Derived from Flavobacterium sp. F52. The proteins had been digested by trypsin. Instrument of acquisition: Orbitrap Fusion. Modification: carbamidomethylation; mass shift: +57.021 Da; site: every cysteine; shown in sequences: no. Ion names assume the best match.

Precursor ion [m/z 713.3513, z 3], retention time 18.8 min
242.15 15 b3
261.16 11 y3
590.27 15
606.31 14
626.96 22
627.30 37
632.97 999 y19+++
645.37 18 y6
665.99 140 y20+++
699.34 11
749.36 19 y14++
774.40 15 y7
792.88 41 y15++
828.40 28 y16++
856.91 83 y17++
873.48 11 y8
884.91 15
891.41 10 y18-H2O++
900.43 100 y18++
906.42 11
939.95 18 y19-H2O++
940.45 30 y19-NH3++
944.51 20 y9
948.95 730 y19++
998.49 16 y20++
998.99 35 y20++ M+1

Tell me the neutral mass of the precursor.
The calculation (m/z − 1.00728) × 3 returns 2137.032 Da.

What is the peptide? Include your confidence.
- AAVPSGASTGEHEAVELRDGGK (prob. 0.99)